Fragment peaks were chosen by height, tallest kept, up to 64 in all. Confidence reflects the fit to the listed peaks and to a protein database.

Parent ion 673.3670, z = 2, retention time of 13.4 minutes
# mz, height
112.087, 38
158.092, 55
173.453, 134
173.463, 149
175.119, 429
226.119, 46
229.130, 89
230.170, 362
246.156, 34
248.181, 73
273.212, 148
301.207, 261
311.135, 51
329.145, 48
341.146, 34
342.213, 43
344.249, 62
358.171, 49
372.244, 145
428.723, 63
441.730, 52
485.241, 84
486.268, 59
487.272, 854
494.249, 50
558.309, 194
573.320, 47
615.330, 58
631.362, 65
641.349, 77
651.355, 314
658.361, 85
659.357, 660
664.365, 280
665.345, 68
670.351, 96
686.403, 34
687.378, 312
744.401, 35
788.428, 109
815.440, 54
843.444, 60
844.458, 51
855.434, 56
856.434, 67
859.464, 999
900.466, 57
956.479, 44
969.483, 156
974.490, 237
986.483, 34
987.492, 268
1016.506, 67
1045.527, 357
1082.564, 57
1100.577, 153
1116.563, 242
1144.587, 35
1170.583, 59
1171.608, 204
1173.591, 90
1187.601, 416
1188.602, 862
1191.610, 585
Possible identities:
1. (tmt)-AADATPSGSLAR, 99%
Modifications: a TMT 6/10/11-plex tag on the N-terminus; Chemical formula: C53[13C]4H97N16[15N]O20; Matched intensity: 63%; Bond coverage: 10 of 11; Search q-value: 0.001; Species: Homo sapiens; Order taken from the database: P6-S7
Annotated peaks: 112.087 imm R-NH3 | 158.092 y1-NH3 | 175.119 y1 | 229.130 y2-NH3 | 230.170 tag ion | 246.156 y2 | 273.212 a1 | 301.207 b1 | 329.145 int(PSGS) | 342.213 y3-NH3 | 344.249 a2 | 372.244 b2 | 486.268 y5-NH3 | 487.272 b3 | 558.309 b4 | 631.362 a5 | 641.349 b5-H2O | 659.357 b5 | 664.365 precursor-H2O++ | 670.351 y7-NH3 | 687.378 y7 | 788.428 y8 | 843.444 b7 | 859.464 y9 | 900.466 b8 | 956.479 y10-H2O | 969.483 b9-H2O | 974.490 y10 | 987.492 b9 | 1045.527 y11 | 1082.564 b10-H2O | 1100.577 b10 | 1171.608 b11

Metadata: Taxon: Homo sapiens. Sample conditions: material: sperm from semen; clinical group: normal. Peptides were produced with trypsin as the protease. Acquired on Orbitrap Fusion with HCD.